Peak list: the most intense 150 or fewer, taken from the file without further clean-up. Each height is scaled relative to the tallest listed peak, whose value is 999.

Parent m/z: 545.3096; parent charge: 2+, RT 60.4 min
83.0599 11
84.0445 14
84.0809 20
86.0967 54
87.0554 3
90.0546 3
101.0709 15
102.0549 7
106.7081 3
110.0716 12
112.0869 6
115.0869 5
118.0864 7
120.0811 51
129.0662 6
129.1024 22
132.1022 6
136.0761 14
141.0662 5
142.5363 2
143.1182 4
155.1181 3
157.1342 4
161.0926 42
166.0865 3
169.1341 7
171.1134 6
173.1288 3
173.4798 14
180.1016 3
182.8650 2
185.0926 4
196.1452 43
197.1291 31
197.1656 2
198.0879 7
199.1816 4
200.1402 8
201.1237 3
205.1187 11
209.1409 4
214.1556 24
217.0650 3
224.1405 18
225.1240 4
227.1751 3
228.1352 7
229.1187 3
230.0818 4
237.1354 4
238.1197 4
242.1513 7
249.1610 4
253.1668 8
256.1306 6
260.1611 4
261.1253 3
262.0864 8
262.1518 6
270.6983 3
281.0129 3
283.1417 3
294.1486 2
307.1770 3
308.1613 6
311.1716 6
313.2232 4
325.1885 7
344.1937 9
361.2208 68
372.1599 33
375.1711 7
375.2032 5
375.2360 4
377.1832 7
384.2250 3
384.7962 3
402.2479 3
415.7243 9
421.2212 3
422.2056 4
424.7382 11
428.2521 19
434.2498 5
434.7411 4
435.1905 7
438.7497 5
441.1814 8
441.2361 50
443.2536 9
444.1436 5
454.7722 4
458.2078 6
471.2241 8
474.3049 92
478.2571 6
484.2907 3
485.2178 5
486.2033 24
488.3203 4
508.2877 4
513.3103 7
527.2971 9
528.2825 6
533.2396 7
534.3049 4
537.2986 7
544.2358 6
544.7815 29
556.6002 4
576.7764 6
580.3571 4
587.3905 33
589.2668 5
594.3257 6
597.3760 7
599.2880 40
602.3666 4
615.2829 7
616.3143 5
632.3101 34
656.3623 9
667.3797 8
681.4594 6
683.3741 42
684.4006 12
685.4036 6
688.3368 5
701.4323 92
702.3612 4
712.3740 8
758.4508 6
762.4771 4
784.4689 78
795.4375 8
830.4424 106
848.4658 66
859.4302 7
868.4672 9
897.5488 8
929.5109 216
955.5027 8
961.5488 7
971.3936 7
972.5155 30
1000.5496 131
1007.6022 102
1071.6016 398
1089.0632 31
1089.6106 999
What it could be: {"QLM[Oxidation]NLIRSV": "99%"}
Mods: oxidation on M3; Calculated mass: 1088.6012 Da; Error: +3.1 ppm; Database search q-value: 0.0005; Measured neutral mass: 1088.605 Da; Order not fixed by the main ion series: none
Peak annotations: 84.0445 (Q-NH3 immonium), 86.0967 (L/I immonium), 87.0554 (N immonium), 101.0709 (a1), 112.0869 (R-NH3 immonium), 118.0864 (y1), 205.1187 (y2), 214.1556 (a2), 224.1405 (b2-H2O), 225.1240 (b2-NH3), 242.1513 (b2), 325.1885 (b3-CH4SO), 344.1937 (y3-NH3), 361.2208 (y3), 372.1599 (b3-NH3), 375.1711 (int. LM[Oxidation]N), 424.7382 (y7 2+), 434.2498 (b7-H2O 2+), 434.7411 (b7-NH3 2+), 443.2536 (b7 2+), 474.3049 (y4), 478.2571 (b8-NH3 2+), 485.2178 (b4-H2O), 486.2033 (b4-NH3), 513.3103 (precursor-CH4SO 2+), 587.3905 (y5), 599.2880 (b5-NH3), 616.3143 (b5), 684.4006 (y6-NH3), 685.4036 (y6-NH3 isotope), 701.4323 (y6), 712.3740 (b6-NH3), 784.4689 (y7-CH4SO), 848.4658 (y7), 868.4672 (b7-NH3), 897.5488 (y8-CH4SO), 955.5027 (b8-NH3), 961.5488 (y8), 1089.6106 (precursor)

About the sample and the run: Sample source (organism): Homo sapiens. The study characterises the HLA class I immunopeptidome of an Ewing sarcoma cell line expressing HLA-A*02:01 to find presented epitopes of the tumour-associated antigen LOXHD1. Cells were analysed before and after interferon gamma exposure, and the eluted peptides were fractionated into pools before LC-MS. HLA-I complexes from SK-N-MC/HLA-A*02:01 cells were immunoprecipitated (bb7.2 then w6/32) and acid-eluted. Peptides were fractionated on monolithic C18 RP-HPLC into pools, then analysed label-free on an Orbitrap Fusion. Experimental condition: run type: fraction series; strain: SK-N-MC expressing HLA-A*02:01; material: cells; health: Ewing sarcoma; treatment: untreated; extract: HLA class I peptides (bb7.2 immunoprecipitation); fraction: 9. Data were acquired on peptides that had not been treated with a protease. Data were collected on Orbitrap Fusion.